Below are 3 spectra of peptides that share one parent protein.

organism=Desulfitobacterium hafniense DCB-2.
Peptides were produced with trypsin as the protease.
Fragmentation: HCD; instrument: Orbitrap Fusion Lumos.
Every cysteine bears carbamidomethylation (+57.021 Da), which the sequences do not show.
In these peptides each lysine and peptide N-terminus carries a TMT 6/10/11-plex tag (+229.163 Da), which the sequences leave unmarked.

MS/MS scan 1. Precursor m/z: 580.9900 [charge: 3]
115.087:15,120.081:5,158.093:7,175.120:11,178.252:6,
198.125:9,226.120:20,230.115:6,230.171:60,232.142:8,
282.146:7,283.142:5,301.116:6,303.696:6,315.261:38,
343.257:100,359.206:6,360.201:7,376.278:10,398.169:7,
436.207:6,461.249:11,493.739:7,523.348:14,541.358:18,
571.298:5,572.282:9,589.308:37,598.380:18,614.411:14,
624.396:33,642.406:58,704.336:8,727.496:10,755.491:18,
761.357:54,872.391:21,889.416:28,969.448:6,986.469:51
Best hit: IPTTLPQGDQTQGR (confident, 99%)
Marked peaks: 158.093 y1-17 | 175.120 y1 | 198.125 internal PQ-28 | 226.120 internal PQ | 230.115 internal QT | 230.171 tag ion | 232.142 y2 | 283.142 internal PQG | 301.116 internal QGD | 315.261 a1 | 343.257 b1 | 360.201 y3 | 398.169 internal PQGD | 436.207 y8-18^2 | 461.249 y4 | 493.739 y9^2 | 523.348 b3-18 | 541.358 b3 | 571.298 y5-18 | 572.282 y5-17 | 589.308 y5 | 614.411 a4 | 624.396 b4-18 | 642.406 b4 | 704.336 y6 | 727.496 a5 | 755.491 b5 | 761.357 y7 | 872.391 y8-17 | 889.416 y8 | 969.448 y9-17 | 986.469 y9

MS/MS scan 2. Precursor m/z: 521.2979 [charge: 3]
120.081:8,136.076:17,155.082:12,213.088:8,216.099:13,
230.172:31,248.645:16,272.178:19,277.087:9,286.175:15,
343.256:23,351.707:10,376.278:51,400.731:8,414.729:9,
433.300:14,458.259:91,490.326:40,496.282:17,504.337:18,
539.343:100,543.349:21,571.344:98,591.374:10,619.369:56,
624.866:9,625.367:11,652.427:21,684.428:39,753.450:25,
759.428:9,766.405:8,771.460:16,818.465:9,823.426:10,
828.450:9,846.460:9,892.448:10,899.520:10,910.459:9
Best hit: LFEM[Oxidation]GSIYK (confident, 99%)
Marked peaks: 120.081 imm. F | 136.076 imm. Y | 230.172 tag ion | 343.256 b1 | 376.278 y1 | 490.326 b2 | 539.343 y2 | 591.374 a3 | 619.369 b3 | 652.427 y3 | 759.428 b5-64 | 766.405 b4 | 823.426 b5 | 846.460 b6-64 | 892.448 b6-18 | 910.459 b6

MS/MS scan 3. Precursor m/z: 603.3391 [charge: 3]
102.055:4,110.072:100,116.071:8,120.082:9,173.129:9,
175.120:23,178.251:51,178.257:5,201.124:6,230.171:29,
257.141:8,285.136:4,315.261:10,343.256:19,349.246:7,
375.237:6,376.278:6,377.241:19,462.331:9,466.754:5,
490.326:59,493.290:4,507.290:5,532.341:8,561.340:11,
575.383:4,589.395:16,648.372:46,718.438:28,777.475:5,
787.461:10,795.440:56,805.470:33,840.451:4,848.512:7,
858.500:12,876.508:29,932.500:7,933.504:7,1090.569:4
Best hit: IFVESAHFSSVSIR (confident, 99%)
Marked peaks: 102.055 imm. E | 110.072 imm. H | 120.082 imm. F | 173.129 internal SI-28 | 175.120 y1 | 201.124 internal SI | 230.171 tag ion | 257.141 internal HF-28 | 285.136 internal HF | 315.261 a1 | 343.256 b1 | 375.237 y3 | 462.331 a2 | 466.754 y8^2 | 490.326 b2 | 507.290 b7^2 | 561.340 y5 | 589.395 b3 | 648.372 y6 | 718.438 b4 | 777.475 a5 | 787.461 b5-18 | 795.440 y7 | 805.470 b5 | 848.512 a6 | 858.500 b6-18 | 876.508 b6 | 932.500 y8 | 933.504 y8 iso1 | 1090.569 y10

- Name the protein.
  Phenylalanine--tRNA ligase beta subunit (pheT, B8G0L9).

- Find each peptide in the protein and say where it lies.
  IFVESAHFSSVSIR (339-352), IPTTLPQGDQTQGR (480-493), LFEMGSIYK (575-583).

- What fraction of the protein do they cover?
  The protein has 801 residues and they cover 37 of them (5%).